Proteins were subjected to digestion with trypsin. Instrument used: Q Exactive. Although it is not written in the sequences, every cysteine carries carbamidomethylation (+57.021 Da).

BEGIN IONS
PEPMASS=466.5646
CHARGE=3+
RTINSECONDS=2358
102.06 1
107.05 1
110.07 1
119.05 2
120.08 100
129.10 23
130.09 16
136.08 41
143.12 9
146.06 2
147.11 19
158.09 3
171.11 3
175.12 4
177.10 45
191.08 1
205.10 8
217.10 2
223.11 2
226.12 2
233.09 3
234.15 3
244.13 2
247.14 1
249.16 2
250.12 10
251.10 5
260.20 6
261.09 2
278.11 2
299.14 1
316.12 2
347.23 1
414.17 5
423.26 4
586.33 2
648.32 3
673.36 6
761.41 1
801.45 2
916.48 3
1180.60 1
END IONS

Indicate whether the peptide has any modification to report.
No, none to report.

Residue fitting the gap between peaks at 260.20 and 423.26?
Subtraction gives 163.06, which matches the residue mass of tyrosine (Y) (163.06).

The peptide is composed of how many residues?
The peptide is 11 residues long.

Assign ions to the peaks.
imm F (120.08), y1-H2O (129.10), y1-NH3 (130.09), imm Y (136.08), y1 (147.11), a2 (177.10), b2 (205.10), int(SY-CO) (223.11), int(SY-H2O) (233.09), int(DK) (244.13), int(NY-CO) (250.12), int(SY) (251.10), y2 (260.20), int(NY) (278.11), int(SYY) (414.17), y3 (423.26), y4 (586.33), y5 (673.36), y6 (801.45), y7 (916.48)

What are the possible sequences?
GFNYDKSYYIK (0.99)

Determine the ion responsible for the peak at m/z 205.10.
The peak at m/z 205.10 is assigned to b2, which represents the first 2 residues (GF), charge 1+.